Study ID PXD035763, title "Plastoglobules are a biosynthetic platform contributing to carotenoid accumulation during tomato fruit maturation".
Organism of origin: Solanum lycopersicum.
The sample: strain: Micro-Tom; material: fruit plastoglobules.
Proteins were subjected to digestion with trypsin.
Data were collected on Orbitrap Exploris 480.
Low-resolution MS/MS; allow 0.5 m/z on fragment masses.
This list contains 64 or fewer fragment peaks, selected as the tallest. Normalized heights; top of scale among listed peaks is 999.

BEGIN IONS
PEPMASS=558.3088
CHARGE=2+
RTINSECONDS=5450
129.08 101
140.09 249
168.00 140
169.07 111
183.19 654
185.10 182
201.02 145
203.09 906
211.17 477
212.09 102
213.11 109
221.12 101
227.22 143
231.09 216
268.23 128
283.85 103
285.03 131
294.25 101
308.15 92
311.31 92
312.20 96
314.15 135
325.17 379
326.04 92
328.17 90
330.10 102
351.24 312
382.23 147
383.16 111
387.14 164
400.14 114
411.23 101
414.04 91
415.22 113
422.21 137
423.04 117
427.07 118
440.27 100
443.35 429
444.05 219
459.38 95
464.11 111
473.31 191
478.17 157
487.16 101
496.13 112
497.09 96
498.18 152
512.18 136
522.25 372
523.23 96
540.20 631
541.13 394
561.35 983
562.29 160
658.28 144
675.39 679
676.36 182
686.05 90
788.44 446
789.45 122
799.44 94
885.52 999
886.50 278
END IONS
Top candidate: TEPLNPLGFK
Confidence: very strong, 99%
PTMs: none
Chemical formula: C52H82N12O15
Calculated mass: 1114.6023 Da
Precursor mass error: +0.7 ppm
Explained intensity: 43%
Backbone bonds with an ion: 6 of 9
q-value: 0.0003
Interpreted peaks: [(294.25, "y2 +FK"), (351.24, "y3 +G"), (561.35, "y5 +PL"), (675.39, "y6 +N"), (788.44, "y7 +L"), (885.52, "y8 +P"), (443.35, "y8²⁺"), (231.09, "b2 +TE"), (328.17, "b3 +P"), (129.08, "y1-H2O"), (213.11, "b2-H2O"), (203.09, "a2"), (562.29, "y5 isotope"), (676.36, "y6 isotope"), (789.45, "y7 isotope"), (886.50, "y8 isotope")]